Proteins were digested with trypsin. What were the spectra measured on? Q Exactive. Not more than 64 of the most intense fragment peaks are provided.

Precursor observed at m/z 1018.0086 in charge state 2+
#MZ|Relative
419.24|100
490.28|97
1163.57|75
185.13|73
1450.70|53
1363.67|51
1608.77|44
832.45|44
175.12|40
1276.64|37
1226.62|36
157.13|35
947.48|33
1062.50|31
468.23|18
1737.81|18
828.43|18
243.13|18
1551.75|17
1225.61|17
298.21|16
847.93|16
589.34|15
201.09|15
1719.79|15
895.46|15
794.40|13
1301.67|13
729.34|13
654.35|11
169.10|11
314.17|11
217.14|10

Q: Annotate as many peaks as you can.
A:
- y3, 419.24
- y4, 490.28
- b2, 185.13
- y13, 1450.70
- y12, 1363.67
- y15, 1608.77
- y7, 832.45
- y1, 175.12
- y11, 1276.64
- a2, 157.13
- y8, 947.48
- y9, 1062.50
- y16, 1737.81
- int IE, 243.13
- y14, 1551.75
- b3, 298.21
- y5, 589.34
- y16-H2O, 1719.79
- b7-H2O, 654.35
- int AP, 169.10

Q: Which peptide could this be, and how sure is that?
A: ALIEGTSSLTDDGWVAPFR (confidence 99%)

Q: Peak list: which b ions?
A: b2 and b3.

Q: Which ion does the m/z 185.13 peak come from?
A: m/z 185.13 is b2: the first 2 residues (AL), charge 1+.